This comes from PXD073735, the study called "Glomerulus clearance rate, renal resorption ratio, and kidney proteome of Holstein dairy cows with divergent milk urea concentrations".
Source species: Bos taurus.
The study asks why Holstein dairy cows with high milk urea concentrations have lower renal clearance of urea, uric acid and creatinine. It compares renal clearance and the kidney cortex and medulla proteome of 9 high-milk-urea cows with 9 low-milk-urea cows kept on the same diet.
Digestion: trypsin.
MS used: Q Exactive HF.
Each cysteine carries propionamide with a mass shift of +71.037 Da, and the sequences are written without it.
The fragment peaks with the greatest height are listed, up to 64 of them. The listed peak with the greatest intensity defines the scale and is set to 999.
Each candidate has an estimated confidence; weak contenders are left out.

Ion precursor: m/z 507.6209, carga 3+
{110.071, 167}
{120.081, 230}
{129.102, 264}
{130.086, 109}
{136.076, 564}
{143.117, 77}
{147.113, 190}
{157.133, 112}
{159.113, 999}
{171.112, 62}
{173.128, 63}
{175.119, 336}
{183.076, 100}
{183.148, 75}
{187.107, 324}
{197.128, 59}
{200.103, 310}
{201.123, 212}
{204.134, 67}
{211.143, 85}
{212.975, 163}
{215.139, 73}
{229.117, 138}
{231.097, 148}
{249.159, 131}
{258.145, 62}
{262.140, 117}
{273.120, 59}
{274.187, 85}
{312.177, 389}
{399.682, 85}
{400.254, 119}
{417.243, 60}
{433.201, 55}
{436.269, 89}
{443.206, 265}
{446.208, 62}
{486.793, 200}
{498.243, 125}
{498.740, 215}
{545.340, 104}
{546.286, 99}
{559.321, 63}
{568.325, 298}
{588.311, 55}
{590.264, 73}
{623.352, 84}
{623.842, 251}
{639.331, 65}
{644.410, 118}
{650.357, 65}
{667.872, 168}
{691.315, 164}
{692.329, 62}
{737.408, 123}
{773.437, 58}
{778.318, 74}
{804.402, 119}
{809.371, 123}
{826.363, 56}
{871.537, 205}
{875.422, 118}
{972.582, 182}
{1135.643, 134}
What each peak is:
| m/z | ion |
|---|---|
| 175.119 | y1 |
| 417.243 | y3 |
| 545.340 | y4 |
| 644.410 | y5 |
| 871.537 | y8 |
| 436.269 | y8++ |
| 972.582 | y9 |
| 486.793 | y9++ |
| 1135.643 | y10 |
| 568.325 | y10++ |
| 667.872 | y12++ |
| 187.107 | b2 |
| 258.145 | b3 |
| 559.321 | y10-H2O++ |
| 623.352 | y11-H2O++ |
| 623.842 | y11-NH3++ |
| 159.113 | a2 |
| 143.117 | internal VA-CO |
| 171.112 | internal VA |
| 200.103 | internal AQ |
| 136.076 | imm. Y |
Interpretation: SVAQYTGGIVKLER (99%)
Mods: none | Calculated mass: 1519.8358 Da | Backbone bonds with an ion: 9 of 13 | From protein: Mitochondrial-processing peptidase subunit alpha (PMPCA, Q0P5M8) | Position in protein: 289-302 | Measured neutral mass: 1519.841 Da